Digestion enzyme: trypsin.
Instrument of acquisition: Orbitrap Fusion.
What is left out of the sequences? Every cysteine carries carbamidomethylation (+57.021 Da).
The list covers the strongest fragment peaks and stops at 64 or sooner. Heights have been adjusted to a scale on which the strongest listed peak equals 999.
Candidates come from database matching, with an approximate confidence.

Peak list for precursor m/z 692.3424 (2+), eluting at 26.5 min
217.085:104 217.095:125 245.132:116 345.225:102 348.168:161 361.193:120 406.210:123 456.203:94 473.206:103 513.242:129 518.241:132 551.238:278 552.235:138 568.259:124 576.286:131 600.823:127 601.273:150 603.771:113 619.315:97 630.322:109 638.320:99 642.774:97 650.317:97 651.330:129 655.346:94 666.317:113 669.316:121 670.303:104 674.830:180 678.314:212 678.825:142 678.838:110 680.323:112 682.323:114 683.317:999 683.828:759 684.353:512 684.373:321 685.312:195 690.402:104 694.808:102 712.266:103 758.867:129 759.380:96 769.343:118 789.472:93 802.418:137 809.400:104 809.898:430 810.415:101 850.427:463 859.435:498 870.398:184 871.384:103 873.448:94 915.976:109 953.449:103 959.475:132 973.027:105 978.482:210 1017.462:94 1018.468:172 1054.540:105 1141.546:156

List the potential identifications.
KNYQSIVNMMR (confident)

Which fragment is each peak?
406.21 b3+
551.24 y4+
650.32 y5+
683.83 precursor-NH3++
850.43 y7+
978.48 y8+
1141.55 y9+

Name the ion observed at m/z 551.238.
The peak at m/z 551.238 is assigned to y4+, which represents the last 4 residues (NMMR), charge 1+.